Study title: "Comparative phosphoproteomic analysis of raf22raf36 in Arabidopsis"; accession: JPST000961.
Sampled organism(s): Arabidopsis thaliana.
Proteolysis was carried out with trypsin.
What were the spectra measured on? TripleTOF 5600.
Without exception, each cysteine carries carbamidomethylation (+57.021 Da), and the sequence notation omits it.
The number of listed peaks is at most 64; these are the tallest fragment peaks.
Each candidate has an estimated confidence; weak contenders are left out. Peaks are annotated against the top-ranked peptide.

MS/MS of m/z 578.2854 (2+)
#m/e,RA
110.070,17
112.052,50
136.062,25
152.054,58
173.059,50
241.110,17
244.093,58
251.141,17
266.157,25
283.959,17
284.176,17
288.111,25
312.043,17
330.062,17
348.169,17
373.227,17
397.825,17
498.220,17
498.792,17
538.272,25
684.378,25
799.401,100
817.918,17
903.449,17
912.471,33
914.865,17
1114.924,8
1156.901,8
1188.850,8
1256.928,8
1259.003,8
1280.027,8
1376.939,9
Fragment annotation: 284.176 y2 +HK | 684.378 y6 | 799.401 y7 +D | 912.471 y8 +I | 173.059 b2 +DG | 244.093 b3 +A | 110.070 imm H
Sequence: DGAIDATIDHK - 99%
Formula: C48H78N14O19
Calculated mass: 1154.5568 Da
Mass error: -0.4 ppm
Bond coverage: 5 of 10
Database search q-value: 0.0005
Residues whose order the peaks leave open: D1-G2, A6-D9, H10-K11